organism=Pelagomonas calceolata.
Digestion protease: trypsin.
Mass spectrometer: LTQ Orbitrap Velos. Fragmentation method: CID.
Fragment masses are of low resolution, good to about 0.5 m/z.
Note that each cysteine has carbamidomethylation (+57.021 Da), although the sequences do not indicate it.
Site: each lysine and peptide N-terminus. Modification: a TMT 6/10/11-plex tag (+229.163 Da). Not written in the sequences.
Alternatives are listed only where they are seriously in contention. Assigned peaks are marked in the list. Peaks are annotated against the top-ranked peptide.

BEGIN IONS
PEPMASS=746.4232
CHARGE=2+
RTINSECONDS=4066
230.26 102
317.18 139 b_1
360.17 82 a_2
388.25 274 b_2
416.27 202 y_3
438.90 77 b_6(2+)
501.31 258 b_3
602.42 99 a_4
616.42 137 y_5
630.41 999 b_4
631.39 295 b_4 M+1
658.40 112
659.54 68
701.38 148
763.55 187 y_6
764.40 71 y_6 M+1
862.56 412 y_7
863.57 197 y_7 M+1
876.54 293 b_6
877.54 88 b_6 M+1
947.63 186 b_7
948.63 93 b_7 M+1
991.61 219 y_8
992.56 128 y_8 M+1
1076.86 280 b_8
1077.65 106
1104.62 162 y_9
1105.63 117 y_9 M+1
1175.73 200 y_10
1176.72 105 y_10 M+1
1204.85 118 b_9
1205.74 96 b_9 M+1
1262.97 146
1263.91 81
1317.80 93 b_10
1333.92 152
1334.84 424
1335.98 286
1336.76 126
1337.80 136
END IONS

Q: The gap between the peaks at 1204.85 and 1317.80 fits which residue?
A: The interval measures 112.95 and matches leucine or isoleucine (L/I), residue mass 113.08.

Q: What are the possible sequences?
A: SALEVFAEQLR, probability 0.99